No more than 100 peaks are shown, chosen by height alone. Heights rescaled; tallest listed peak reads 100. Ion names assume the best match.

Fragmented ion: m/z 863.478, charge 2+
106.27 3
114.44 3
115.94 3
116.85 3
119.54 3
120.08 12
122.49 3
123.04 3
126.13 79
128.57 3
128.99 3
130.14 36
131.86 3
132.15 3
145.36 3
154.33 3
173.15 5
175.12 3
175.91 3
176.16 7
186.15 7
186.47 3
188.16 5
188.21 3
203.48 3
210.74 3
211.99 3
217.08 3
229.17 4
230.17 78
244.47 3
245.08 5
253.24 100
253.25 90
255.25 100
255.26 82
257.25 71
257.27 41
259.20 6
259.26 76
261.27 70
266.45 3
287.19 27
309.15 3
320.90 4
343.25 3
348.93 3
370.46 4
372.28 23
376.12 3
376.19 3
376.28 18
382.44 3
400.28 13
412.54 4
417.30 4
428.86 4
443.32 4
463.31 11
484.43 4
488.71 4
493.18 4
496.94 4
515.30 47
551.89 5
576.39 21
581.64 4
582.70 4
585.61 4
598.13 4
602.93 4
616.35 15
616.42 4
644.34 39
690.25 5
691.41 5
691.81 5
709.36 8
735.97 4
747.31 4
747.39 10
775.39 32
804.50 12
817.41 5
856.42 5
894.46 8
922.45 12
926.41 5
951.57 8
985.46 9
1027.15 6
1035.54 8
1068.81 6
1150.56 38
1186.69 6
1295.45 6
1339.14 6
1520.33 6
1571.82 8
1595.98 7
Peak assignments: 376.28: y1 +K[TMT6plex], 463.31: y2 +S, 576.39: y3 +L, 691.41: y4 +D, 804.50: y5 +L, 951.57: y6 +F, 287.19: b1 +[TMT6plex]-G, 400.28: b2 +I, 515.30: b3 +D, 644.34: b4 +E, 775.39: b5 +M, 922.45: b6 +F, 1035.54: b7 +L, 1150.56: b8 +D, 259.20: a1, 372.28: a2, 616.35: a4, 747.39: a5, 894.46: a6, 376.12: DEM internal, 376.19: FLD internal, 120.08: immonium F, 230.17: intact tag, 126.13: tag reporter, 130.14: tag reporter
Proposed sequence: [TMT6plex]-GIDEMFLDLSK[TMT6plex], very strong
Mods: a TMT 6/10/11-plex tag on the N-terminus and a TMT 6/10/11-plex tag on K11; Molecular formula: C72[13C]8H130N14[15N]2O23S; Calculated monoisotopic mass: 1724.9425 Da; Explained intensity: 38%; Source protein: Ras-related protein Rab-21 (MGAL_10B044176, A0A8B6DFV1); Location: 161-171; Species: Mytilus galloprovincialis; Order taken from the database: none

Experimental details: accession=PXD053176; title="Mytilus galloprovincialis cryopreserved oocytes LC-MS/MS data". The sample derives from Mytilus galloprovincialis. Protein extraction, acetone precipitation, TCEP reduction, iodoacetamide alkylation, trypsin digestion, TMT10plex labelling, multiplexing and pre-fractionation into 8 fractions; LC-ESI-MS/MS on an LTQ Orbitrap Elite. The proteins had been digested by trypsin. For these measurements the instrument was LTQ Orbitrap Elite.